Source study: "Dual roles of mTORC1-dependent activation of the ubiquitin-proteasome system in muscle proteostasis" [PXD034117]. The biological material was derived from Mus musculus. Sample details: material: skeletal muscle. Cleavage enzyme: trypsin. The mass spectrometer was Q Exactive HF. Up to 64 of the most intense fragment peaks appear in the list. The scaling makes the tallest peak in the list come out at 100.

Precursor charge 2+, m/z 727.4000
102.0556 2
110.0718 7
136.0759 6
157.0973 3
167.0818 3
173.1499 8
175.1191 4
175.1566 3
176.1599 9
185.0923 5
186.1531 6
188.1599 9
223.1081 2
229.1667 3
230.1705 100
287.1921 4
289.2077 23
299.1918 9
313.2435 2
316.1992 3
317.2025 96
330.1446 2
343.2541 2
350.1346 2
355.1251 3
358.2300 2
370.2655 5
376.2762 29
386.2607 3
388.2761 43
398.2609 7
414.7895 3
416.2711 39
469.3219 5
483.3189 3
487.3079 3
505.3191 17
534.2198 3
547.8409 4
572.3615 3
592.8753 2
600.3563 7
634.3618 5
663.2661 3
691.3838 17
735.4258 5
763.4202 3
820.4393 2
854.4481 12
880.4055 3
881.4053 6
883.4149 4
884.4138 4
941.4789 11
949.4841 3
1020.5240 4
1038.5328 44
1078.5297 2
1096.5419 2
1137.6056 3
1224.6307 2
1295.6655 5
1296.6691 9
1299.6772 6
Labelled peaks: 376.2762 -> y1, 505.3191 -> y2, 634.3618 -> y3, 691.3838 -> y4, 854.4481 -> y5, 941.4789 -> y6, 1038.5328 -> y7, 1137.6056 -> y8, 317.2025 -> b1, 416.2711 -> b2, 600.3563 -> b4, 763.4202 -> b5, 820.4393 -> b6, 949.4841 -> b7, 1078.5297 -> b8, 487.3079 -> y2-H2O, 1020.5240 -> y7-H2O, 398.2609 -> b2-H2O, 289.2077 -> a1, 388.2761 -> a2, 572.3615 -> a4, 735.4258 -> a5, 157.0973 -> internal-PS-CO, 167.0818 -> internal-PS-H2O, 185.0923 -> internal-PS, 350.1346 -> internal-YGE, 534.2198 -> internal-PSYGE, 663.2661 -> internal-PSYGEE, 102.0556 -> immonium E, 136.0759 -> immonium Y, 230.1705 -> cleaved tag
Top candidate: [TMT6plex]-SVPSYGEEK[TMT6plex]
Reliability: probable, 90%
Competing matches: none in contention
Mods: a TMT 6/10/11-plex tag on the N-terminus and a TMT 6/10/11-plex tag on K9; Monoisotopic mass: 1452.7866 Da; Explained intensity: 78%; Bonds covered: 8 of 8; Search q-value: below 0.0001; Protein match: Protein phosphatase 1 regulatory subunit 3A (Ppp1r3a, Q99MR9); Measured neutral mass: 1452.785 Da; Order not shown by the fragments: none